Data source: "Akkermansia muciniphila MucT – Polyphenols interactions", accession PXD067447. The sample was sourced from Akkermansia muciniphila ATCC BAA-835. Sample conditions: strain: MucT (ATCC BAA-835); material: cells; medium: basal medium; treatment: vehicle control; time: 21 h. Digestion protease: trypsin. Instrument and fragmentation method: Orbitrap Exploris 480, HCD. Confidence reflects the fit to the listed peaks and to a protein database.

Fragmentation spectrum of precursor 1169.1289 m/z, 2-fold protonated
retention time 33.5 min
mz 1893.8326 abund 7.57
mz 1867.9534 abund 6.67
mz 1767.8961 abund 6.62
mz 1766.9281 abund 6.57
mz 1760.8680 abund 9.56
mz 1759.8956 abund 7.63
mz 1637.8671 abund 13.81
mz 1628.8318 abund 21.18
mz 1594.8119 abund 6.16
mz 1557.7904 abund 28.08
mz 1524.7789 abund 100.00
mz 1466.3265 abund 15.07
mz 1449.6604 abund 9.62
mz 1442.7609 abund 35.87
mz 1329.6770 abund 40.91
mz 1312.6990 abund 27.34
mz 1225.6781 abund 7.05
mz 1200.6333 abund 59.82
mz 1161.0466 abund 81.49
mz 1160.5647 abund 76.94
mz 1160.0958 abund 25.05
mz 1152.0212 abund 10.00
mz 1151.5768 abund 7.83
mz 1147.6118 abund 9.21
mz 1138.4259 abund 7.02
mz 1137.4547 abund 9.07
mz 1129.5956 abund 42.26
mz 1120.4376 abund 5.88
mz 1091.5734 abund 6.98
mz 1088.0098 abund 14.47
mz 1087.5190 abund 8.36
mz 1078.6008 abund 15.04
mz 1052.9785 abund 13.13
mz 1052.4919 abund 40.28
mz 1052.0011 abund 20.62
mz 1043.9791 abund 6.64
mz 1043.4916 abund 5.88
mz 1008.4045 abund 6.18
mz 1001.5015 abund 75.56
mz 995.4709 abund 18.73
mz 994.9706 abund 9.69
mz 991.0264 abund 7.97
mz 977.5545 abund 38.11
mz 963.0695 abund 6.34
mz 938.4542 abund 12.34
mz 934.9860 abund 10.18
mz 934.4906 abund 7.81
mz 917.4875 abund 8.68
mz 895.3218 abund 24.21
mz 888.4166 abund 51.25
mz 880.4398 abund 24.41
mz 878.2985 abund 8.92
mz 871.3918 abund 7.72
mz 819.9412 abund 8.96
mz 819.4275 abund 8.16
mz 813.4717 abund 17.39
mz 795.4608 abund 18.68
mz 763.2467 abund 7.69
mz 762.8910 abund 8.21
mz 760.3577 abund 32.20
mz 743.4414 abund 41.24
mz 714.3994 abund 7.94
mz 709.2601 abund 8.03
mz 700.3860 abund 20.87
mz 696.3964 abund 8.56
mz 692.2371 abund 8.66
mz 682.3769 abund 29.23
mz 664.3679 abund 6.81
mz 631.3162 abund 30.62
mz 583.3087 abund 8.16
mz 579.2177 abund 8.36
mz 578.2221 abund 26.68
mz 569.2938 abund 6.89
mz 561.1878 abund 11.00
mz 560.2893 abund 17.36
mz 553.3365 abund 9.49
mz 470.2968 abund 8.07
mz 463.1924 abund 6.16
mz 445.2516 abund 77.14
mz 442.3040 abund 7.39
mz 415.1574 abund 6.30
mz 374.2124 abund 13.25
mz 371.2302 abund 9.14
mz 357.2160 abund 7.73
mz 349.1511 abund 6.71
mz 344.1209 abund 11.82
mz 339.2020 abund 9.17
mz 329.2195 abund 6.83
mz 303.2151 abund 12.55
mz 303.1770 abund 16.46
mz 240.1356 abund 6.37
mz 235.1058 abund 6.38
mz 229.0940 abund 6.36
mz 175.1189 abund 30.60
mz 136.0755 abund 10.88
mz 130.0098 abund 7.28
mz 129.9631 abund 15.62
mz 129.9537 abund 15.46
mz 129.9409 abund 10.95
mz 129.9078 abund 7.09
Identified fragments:
* 175.1189 = y1
* 303.2151 = y2
* 743.4414 = y6
* 977.5545 = y8
* 1078.6008 = y9
* 1225.6781 = y10
* 1312.6990 = y11
* 1524.7789 = y13
* 762.8910 = y13 2+
* 1637.8671 = y14
* 819.4275 = y14 2+
* 1867.9534 = y16
* 934.4906 = y16 2+
* 991.0264 = y17 2+
* 357.2160 = b4
* 470.2968 = b5
* 700.3860 = b7
* 813.4717 = b8
* 1594.8119 = b15
* 339.2020 = b4-H2O
* 553.3365 = b6-H2O
* 682.3769 = b7-H2O
* 795.4608 = b8-H2O
* 329.2195 = a4
* 442.3040 = a5
* 371.2302 = internal LEK
* 934.9860 = y16 2+ isotope
Leading candidate: VGSILTELPDSFTPHPTLEKR
Confidence: high
Elemental formula: C105H169N27O33
Monoisotopic mass: 2336.2376 Da
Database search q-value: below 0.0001
From protein: oxoglutarate dehydrogenase (succinyl-transferring) (Amuc_1693, B2UM67)
Protein positions: 542-562
Protein's organism: Akkermansia muciniphila
Likely co-fragmented peptide: YANNDMADLEAKLQEADAAGAR (2+), giving b2 235.1058, y3 303.1770, b3 349.1511, y4 374.2124, y5 445.2516, b4 463.1924, b5 578.2221, y7 631.3162, b6 709.2601, y8 760.3577, y9 888.4166, b8 895.3218, y10 1001.5015, b9 1008.4045, y11 1129.5956, b10 1137.4547, y12 1200.6333, y13 1329.6770, y14 1442.7609, b13 1449.6604, y15 1557.7904, y16 1628.8318